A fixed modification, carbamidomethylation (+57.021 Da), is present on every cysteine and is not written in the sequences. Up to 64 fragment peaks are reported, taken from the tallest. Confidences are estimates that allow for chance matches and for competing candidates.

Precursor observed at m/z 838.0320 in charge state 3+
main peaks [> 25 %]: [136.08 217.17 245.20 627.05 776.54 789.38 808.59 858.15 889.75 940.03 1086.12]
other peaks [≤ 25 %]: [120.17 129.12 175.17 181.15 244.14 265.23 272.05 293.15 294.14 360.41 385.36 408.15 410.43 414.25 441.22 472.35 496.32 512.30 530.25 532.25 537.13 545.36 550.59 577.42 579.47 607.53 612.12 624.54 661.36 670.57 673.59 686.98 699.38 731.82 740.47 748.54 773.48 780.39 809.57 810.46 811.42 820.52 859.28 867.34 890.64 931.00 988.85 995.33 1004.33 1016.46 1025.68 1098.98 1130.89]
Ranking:
1. DEYEYVS(ph)DDGELKIDEFPIR (prob. 95%)
PTMs: phosphorylation on S7 | Molecular formula: C108H159N24O43P | Precursor mass error: +0.4 ppm | Share of listed intensity explained: 36% | Protein match: Lysine-specific demethylase PHF2 (PHF2, O75151) | Residues: 675-694 | Observed mass: 2511.074 Da
Interpreted peaks:
- 175.17: y1
- 385.36: y3
- 532.25: y4
- 661.36: y5
- 776.54: y6
- 889.75: y7
- 1130.89: y9
- 988.85: y16^2+
- 245.20: b2
- 408.15: b3
- 537.13: b4
- 748.54: b12^2+
- 808.59: y14-H3PO4^2+
- 1004.33: y17-H3PO4^2+
- 699.38: b12-H3PO4^2+
- 217.17: a2
- 627.05: b10^2+ or y16-H3PO4^3+
- 120.17: imm(F)
- 136.08: imm(Y)
- 890.64: y7 isotope

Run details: Biological source: Homo sapiens. Sample conditions: material: fresh frozen brain tissue; clinical group: glioblastoma multiforme. MS/MS acquired on Orbitrap Fusion Lumos. The fragment scans are low resolution (about ±0.5 m/z).